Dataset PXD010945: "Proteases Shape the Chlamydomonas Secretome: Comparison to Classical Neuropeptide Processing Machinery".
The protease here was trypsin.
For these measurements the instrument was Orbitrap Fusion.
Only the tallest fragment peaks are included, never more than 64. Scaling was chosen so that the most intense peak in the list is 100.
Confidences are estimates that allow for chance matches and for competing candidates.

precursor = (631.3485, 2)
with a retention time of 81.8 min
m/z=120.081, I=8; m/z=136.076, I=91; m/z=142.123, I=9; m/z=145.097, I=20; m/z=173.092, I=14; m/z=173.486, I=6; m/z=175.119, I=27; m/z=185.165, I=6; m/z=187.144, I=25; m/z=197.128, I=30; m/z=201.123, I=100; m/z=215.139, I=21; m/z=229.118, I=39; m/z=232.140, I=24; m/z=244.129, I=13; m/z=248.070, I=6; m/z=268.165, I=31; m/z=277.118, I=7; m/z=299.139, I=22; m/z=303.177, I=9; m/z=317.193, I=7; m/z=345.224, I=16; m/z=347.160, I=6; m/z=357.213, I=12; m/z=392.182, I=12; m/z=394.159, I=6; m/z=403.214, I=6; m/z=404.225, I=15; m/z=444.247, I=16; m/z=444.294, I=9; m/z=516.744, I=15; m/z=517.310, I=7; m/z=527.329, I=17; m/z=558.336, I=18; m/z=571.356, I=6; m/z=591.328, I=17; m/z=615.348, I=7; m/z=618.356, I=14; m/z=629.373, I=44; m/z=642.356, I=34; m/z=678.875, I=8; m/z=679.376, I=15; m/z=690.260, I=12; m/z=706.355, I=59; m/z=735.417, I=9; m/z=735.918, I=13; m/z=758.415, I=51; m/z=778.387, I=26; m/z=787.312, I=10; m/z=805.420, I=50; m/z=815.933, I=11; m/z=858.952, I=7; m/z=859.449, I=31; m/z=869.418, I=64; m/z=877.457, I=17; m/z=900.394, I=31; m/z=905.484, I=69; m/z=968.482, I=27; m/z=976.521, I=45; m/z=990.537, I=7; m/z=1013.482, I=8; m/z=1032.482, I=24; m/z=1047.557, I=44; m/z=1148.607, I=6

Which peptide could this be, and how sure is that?
LTAAFEALQAAR
Confidence in the match: 99%

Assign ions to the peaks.
120.081 (imm F), 175.119 (y1+), 187.144 (a2+), 197.128 (b2-H2O+), 215.139 (b2+), 244.129 (int TAA), 268.165 (b3-H2O+), 317.193 (y3+), 357.213 (b4+), 558.336 (y5+), 629.373 (y6+), 758.415 (y7+), 905.484 (y8+), 976.521 (y9+), 1047.557 (y10+), 1148.607 (y11+)
Another precursor seems to contribute: DLYYDM(+15.99)VLGR, 2+, precursor 630.80. Ions: 229.118 (b2+), 232.140 (y2+), 345.224 (y3+), 392.182 (b3+), 444.294 (y4+), 591.328 (y5+), 706.355 (y6+), 869.418 (y7+), 1032.482 (y8+)